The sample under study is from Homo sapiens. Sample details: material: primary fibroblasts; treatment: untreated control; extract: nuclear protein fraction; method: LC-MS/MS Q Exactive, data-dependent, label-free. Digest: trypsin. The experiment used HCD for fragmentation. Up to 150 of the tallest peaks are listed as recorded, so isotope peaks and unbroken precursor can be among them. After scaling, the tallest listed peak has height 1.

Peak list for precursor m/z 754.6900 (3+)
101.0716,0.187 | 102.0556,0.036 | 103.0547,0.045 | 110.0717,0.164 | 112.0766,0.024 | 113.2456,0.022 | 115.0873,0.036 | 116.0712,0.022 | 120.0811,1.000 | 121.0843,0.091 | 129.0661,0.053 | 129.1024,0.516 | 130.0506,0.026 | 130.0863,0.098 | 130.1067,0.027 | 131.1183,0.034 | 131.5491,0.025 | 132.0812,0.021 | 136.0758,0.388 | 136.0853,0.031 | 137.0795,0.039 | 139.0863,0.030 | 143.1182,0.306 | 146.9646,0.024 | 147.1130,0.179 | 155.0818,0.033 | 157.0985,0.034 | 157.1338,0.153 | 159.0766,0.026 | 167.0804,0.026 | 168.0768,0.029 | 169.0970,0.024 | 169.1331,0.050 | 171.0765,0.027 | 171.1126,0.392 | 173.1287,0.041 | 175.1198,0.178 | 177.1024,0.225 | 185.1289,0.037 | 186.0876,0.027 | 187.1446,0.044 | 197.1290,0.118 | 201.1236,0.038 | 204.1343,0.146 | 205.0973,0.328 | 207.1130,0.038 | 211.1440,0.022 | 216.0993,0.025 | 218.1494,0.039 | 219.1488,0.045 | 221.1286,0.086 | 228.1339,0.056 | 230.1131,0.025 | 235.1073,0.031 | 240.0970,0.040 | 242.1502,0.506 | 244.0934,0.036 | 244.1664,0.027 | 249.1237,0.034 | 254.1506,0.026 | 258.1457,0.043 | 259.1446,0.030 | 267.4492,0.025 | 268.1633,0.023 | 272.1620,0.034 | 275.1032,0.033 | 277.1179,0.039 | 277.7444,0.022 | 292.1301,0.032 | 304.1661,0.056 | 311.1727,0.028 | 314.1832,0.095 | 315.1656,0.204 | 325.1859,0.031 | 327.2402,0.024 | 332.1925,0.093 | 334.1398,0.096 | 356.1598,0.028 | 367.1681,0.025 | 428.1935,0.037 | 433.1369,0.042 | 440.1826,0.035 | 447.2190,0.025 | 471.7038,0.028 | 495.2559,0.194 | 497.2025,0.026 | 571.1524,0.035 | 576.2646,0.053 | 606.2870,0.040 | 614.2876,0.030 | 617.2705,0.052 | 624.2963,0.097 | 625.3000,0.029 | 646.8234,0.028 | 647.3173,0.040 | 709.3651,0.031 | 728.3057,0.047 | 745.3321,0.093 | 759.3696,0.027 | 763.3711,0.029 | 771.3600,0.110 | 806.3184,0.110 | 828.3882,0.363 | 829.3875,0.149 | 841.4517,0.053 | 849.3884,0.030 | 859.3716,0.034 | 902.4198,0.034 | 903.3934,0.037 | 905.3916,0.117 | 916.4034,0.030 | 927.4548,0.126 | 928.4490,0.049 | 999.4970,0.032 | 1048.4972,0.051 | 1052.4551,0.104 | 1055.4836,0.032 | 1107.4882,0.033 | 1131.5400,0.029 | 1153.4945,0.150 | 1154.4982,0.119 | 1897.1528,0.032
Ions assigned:
  147.1130 y1 +K
  204.1343 y2 +G
  332.1925 y3 +Q
  495.2559 y4 +Y
  624.2963 y5 +E
  771.3600 y6 +F
  828.3882 y7 +G
  927.4548 y8 +V
  205.0973 b2 +FG
  304.1661 b3 +V
  1048.4972 b9
  129.1024 y1-H2O
  130.0863 y1-NH3
  314.1832 y3-H2O
  315.1656 y3-NH3
  606.2870 y5-H2O
  177.1024 a2
  228.1339 int AVG
  258.1457 int SAV
  334.1398 int GFE
  440.1826 int FEY
  497.2025 int GFEY
  101.0716 imm. Q
  102.0556 imm. E
  120.0811 imm. F
  136.0758 imm. Y
  121.0843 imm. F iso1
  130.1067 y1-H2O iso1
  137.0795 imm. Y iso1
  625.3000 y5 iso1
  829.3875 y7 iso1
Plausible peptides:
1. FGVQMDRVDQ[+0.9840]SAVGFEYQGK	75%
2. FGVQMDRVDQSAVGFEYQGK picked at isotope +1	20%
A deamidated peptide is hard to tell from a heavier isotope of the unmodified one.
Observed mass: 2261.048 Da